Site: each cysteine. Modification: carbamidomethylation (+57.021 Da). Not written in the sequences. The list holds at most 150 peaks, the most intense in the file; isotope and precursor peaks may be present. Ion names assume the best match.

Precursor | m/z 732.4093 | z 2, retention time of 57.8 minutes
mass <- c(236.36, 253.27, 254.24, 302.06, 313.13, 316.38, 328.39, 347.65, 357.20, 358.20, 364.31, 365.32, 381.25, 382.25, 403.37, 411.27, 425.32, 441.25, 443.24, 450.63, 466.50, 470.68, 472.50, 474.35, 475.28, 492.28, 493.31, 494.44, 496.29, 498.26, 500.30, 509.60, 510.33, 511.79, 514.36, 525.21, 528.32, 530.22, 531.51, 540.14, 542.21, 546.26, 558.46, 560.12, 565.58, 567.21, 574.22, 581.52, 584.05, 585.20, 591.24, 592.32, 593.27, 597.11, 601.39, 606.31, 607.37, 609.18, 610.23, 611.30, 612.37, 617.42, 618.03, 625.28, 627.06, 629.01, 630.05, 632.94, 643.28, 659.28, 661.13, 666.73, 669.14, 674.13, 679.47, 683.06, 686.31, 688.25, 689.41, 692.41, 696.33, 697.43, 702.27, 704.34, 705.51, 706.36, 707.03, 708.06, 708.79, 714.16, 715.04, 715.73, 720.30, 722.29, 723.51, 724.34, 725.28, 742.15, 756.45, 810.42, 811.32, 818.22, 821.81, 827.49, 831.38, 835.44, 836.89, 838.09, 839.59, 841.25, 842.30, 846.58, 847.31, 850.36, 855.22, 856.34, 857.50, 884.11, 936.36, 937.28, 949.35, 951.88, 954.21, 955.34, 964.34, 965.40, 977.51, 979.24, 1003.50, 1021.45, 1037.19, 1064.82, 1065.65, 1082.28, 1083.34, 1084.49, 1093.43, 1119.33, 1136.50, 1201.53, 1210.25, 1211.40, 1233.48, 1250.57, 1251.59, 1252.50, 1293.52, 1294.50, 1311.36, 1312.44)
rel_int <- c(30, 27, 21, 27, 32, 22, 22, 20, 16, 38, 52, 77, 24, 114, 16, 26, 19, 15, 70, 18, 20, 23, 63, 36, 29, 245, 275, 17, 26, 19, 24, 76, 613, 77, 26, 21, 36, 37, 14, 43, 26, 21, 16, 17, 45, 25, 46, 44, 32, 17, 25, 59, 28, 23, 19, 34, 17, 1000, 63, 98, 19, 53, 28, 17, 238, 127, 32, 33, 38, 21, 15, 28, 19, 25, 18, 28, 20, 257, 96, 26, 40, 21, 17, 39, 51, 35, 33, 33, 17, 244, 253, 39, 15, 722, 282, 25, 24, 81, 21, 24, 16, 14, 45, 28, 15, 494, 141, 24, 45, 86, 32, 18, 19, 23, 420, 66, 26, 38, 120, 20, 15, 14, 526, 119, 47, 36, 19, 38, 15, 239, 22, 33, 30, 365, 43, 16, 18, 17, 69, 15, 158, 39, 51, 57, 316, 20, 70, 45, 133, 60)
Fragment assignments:
mz,ion
382.25,y_3 +QTK(+6)
510.33,y_4 +Q
609.18,y_5 +V
722.29,y_6 +L
835.44,y_7 +L
964.34,y_8 +E
1021.45,y_9 +G
1136.50,y_10 +D
1251.59,y_11 +D
629.01,b_6
742.15,b_7 +L
855.22,b_8 +L
954.21,b_9 +V
1082.28,b_10 +Q
1210.25,b_11 +Q
1311.36,b_12 +T
704.34,y_6-18
1233.48,y_11-18
936.36,b_9-18
1293.52,b_12-18
714.16,a_7
610.23,y_5 iso1
630.05,b_6 iso1
856.34,b_8 iso1
937.28,b_9-18 iso1
955.34,b_9 iso1
965.40,y_8 iso1
1083.34,b_10 iso1
1211.40,b_11 iso1
1252.50,y_11 iso1
1312.44,b_12 iso1
Top candidate: VLDDGELLVQQTK(+6)
Chance of being right: 0.99
Precursor mass error: +4.5 ppm; Protein match: Vesicle-fusing ATPase (Nsf, P46460); Residues: 517-529; Precursor neutral mass: 1462.804 Da; Residues the ladder does not order: V1-L2

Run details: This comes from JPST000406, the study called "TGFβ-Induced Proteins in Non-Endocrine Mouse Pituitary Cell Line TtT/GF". Organism(s): Mus musculus. The sample: strain: TtT/GF; material: cultured cells; silac mix: vehicle (light) and SB431542 TGFβ receptor I inhibitor (heavy); fraction: fraction 1. Protease: trypsin. The instrument was LTQ Orbitrap. Fragments were measured at unit resolution, so match them within 0.5 m/z.